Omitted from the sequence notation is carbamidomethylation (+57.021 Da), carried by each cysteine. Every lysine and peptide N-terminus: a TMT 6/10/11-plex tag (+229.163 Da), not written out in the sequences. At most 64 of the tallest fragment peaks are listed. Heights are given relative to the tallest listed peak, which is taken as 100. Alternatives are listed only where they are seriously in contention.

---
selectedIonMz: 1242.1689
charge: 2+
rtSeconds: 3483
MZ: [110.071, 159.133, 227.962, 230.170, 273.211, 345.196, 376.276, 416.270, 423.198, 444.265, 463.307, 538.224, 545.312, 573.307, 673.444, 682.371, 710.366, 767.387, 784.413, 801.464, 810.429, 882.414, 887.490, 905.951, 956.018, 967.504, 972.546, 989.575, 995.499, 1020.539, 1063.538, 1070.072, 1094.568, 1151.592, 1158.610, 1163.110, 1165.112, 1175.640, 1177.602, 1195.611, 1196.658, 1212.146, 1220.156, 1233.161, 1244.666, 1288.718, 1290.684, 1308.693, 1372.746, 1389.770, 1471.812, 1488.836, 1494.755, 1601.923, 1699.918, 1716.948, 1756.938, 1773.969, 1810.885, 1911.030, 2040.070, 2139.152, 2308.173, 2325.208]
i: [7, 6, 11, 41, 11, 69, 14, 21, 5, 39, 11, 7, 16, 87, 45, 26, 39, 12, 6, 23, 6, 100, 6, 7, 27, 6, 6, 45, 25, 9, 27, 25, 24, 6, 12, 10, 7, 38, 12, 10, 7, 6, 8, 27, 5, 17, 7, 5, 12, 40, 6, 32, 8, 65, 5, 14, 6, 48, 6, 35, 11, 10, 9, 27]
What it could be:
1. DVEHGDIVTIGECRPLSK (99%)
Modified residues: only the fixed ones | Calculated mass: 2482.3256 Da | Cleavages seen: 14 of 17 | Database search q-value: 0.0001 | Precursor neutral mass: 2482.323 Da
What each peak is: [(882.414, "b6"), (573.307, "b3"), (345.196, "b1"), (1601.923, "y12"), (1773.969, "y14"), (989.575, "y6"), (673.444, "y4"), (230.170, "intact tag"), (1389.770, "y10"), (710.366, "b4"), (444.265, "b2"), (1175.640, "y8"), (1911.030, "y15"), (1488.836, "y11"), (1233.161, "precursor-H2O++"), (956.018, "y15++"), (682.371, "a4"), (995.499, "b7"), (1070.072, "y17++"), (1094.568, "b8"), (801.464, "y12++"), (416.270, "a2"), (1288.718, "y9"), (545.312, "a3"), (1716.948, "y13"), (376.276, "y1"), (1372.746, "y10-NH3"), (767.387, "b5"), (1177.602, "b9-H2O"), (1158.610, "y8-NH3"), (2040.070, "y16"), (463.307, "y2"), (2139.152, "y17"), (1195.611, "b9"), (1020.539, "y16++"), (1494.755, "b12"), (905.951, "b14++"), (1290.684, "b10-H2O"), (110.071, "imm. H"), (887.490, "y14++"), (1756.938, "y14-NH3"), (1810.885, "b14"), (1471.812, "y11-NH3"), (972.546, "y6-NH3"), (967.504, "a7"), (1699.918, "y13-NH3"), (423.198, "int VEHG"), (1308.693, "b10")]

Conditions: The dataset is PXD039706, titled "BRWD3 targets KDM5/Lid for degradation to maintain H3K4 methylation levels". The sample comes from Drosophila melanogaster. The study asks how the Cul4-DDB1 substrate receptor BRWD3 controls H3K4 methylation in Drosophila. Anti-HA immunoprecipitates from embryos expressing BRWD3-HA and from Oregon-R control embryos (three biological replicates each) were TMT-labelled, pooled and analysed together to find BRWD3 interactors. Sample conditions: material: embryos; time: 18-24 h after egg laying; extract: anti-HA immunoprecipitation; mixed conditions: BRWD3-HA IP and Oregon-R control IP, 3 replicates each. Proteins were cut into peptides with trypsin. Peptides were fragmented with HCD and the spectra were recorded on Orbitrap Fusion.